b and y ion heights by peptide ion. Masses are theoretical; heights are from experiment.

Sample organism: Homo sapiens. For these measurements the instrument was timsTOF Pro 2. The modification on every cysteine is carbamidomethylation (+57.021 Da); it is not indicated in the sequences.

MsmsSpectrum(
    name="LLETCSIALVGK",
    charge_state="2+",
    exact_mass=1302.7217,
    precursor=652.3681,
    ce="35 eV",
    mz=np.array([227.175,303.203,356.218,416.287,487.324,600.408,687.440,817.412,847.471,948.518,1001.534,1077.561,1190.645]),
    i=np.array([44.1,30.1,54.8,23.7,100.0,53.8,47.3,47.3,21.5,43.0,25.8,38.7,11.8]),
    ann=["b2","y3","b3","y4","y5","y6","y7","b7","y8","y9","b9","y10","y11"]
)

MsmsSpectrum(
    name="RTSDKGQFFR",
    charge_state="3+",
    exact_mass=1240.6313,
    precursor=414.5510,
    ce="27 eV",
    mz=np.array([258.156,322.187,323.169,345.188,387.199,449.233,460.215,469.256,543.272,588.310,597.314,645.331,654.336,773.390,897.458]),
    i=np.array([6.0,16.0,29.5,31.5,21.0,23.0,100.0,58.5,21.0,30.5,49.0,46.5,47.0,5.0,6.0]),
    ann=["b2","y2","b6++","b3","b7++","y7++","b4","y3","y9++","b5","y4","b6","y5","b7","y7"]
)

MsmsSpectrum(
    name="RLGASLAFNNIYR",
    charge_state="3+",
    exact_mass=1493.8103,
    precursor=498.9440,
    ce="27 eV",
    mz=np.array([485.283,565.309,598.367,669.404,679.352,826.421,897.458]),
    i=np.array([15.3,54.2,95.8,77.8,55.6,100.0,18.1]),
    ann=["b5","y4","b6","b7","y5","y6","y7"]
)

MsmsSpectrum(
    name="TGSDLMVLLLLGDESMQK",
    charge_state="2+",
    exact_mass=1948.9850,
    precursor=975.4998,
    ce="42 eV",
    mz=np.array([246.108,361.135,406.212,474.219,493.244,605.260,622.286,704.328,794.335,817.412,907.419,930.496,1020.503,1043.581,1133.587,1156.665,1246.671,1345.740,1476.780]),
    i=np.array([64.2,22.0,11.9,9.2,33.0,100.0,44.9,21.1,48.6,46.8,55.0,52.3,9.2,43.1,36.7,9.2,18.3,11.9,65.1]),
    ann=["b3","b4","y3","b5","y4","b6","y5","b7","y7","b8","y8","b9","y9","b10","y10","b11","y11","y12","y13"]
)

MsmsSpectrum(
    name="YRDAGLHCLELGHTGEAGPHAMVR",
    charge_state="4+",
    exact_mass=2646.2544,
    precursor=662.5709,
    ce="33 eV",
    mz=np.array([274.187,355.692,407.204,419.721,476.265,487.219,506.236,543.761,563.257,563.277,608.282,613.324,631.807,660.317,664.824,676.341,693.335,710.377,716.859,761.865,767.398,813.400,838.435,905.420,967.478,973.431,1024.499,1125.547,1215.557,1385.663]),
    i=np.array([13.3,45.8,45.8,43.4,100.0,32.5,86.8,42.2,87.9,71.1,45.8,25.3,54.2,12.0,14.5,80.7,31.3,12.0,94.0,12.0,12.0,13.3,38.5,33.7,74.7,31.3,32.5,14.5,47.0,27.7]),
    ann=["y2","y6++","b7++","y8++","y4","b8++","b4","b9++","b5","y11++","b10++","y5","y12++","y13++","b11++","b6","b12++","y6","y14++","b13++","y7","b7","y8","b16++","y9","b8","y10","y11","b10","b12"]
)

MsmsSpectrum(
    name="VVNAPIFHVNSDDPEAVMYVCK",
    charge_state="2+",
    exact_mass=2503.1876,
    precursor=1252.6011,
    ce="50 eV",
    mz=np.array([307.143,870.421,878.488,977.557,1096.517,1408.686,1626.714]),
    i=np.array([100.0,42.7,10.3,18.8,64.9,23.9,26.5]),
    ann=["y2","y7","b8","b9","y9","b13","y14"]
)

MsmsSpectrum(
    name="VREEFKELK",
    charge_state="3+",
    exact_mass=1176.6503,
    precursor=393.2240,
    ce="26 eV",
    mz=np.array([256.177,259.171,260.197,332.705,385.219,389.239,459.738,514.262,516.280,517.334,661.330,664.403,789.425,918.468]),
    i=np.array([49.4,34.8,21.3,23.2,84.8,43.3,60.4,100.0,87.8,52.4,45.7,28.1,52.4,21.9]),
    ann=["b2","y4++","y2","y5++","b3","y3","b7++","b4","b8++","y4","b5","y5","b6","b7"]
)

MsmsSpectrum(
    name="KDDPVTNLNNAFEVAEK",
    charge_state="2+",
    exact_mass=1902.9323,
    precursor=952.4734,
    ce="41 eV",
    mz=np.array([276.155,347.193,359.156,446.261,555.277,575.304,656.325,770.368,883.452,907.452,997.495,1021.495,1111.538,1134.579,1182.575,1329.643,1349.670,1448.738,1458.686,1545.791,1557.754,1660.818]),
    i=np.array([32.6,52.0,39.5,100.0,68.2,10.1,38.8,10.1,7.8,31.8,18.6,21.7,46.5,30.2,18.6,8.5,8.5,17.8,33.3,39.5,37.2,37.2]),
    ann=["y2","y3","b3","y4","b5","y5","b6","b7","b8","y8","b9","y9","b10","y10","b11","b12","y12","y13","b13","y14","b14","y15"]
)

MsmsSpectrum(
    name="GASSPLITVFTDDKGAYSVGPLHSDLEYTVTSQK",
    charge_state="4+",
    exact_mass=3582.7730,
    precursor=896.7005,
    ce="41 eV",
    mz=np.array([275.171,362.203,400.183,463.251,513.267,562.320,626.351,663.367,704.341,727.398,809.410,826.430,837.920,887.455,930.971,955.473,955.481,1012.502,1068.557,1076.531,1140.579,1183.584,1255.606,1270.616,1379.664,1379.682,1429.198,1479.722,1520.759]),
    i=np.array([27.6,60.5,14.5,86.9,34.2,32.9,44.7,27.6,85.5,27.6,63.1,63.1,27.6,17.1,55.3,56.6,14.5,26.3,13.2,51.3,82.9,69.7,35.5,63.1,93.4,40.8,100.0,13.2,72.4]),
    ann=["y2","y3","b5","y4","b6","y5","b7","y6","y12++","b8","y14++","y7","y15++","y16++","y17++","y8","b19++","y18++","y9","y20++","y21++","y10","y23++","y11","y25++","b27++","y26++","y27++","y13"]
)

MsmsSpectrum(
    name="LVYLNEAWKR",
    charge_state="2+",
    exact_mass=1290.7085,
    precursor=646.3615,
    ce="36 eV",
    mz=np.array([376.223,560.330,689.373,803.416,803.430,916.500,1079.563]),
    i=np.array([16.2,12.5,15.0,100.0,77.5,30.0,41.3]),
    ann=["b3","y4","y5","y6","b7","y7","y8"]
)

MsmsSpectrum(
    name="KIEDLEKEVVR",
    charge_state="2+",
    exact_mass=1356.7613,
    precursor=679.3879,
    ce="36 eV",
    mz=np.array([486.256,502.298,599.340,630.393,759.436,987.547,1116.589,1229.674]),
    i=np.array([53.2,16.1,43.6,66.1,100.0,38.7,43.6,37.1]),
    ann=["b4","y4","b5","y5","y6","y8","y9","y10"]
)

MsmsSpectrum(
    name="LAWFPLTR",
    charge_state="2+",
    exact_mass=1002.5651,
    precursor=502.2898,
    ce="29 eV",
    mz=np.array([185.128,276.167,371.208,389.251,486.303,518.276,633.372,819.451,890.488]),
    i=np.array([5.5,18.7,6.8,5.1,100.0,6.0,61.2,38.7,11.3]),
    ann=["b2","y2","b3","y3","y4","b4","y5","y6","y7"]
)

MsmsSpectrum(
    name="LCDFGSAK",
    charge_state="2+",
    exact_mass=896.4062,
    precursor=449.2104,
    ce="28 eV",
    mz=np.array([218.150,274.122,305.182,362.203,389.149,509.272,593.239,624.299,751.308,784.329]),
    i=np.array([35.3,22.5,28.4,87.3,47.1,100.0,21.6,56.9,10.8,77.4]),
    ann=["y2","b2","y3","y4","b3","y5","b5","y6","b7","y7"]
)

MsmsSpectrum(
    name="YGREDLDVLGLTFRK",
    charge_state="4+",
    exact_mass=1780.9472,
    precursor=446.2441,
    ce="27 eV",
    mz=np.array([303.214,311.135,361.221,417.763,425.190,450.282,467.298,506.236,551.330,621.263,664.414,721.436,834.520,849.374,948.442,1048.615,1118.548]),
    i=np.array([35.8,39.4,37.2,39.4,43.8,9.5,25.5,19.7,63.5,33.6,15.3,100.0,29.2,24.1,19.7,19.0,8.8]),
    ann=["y2","b5++","y6++","y7++","b7++","y3","y8++","b4","y4","b5","y5","y6","y7","b7","b8","y9","b10"]
)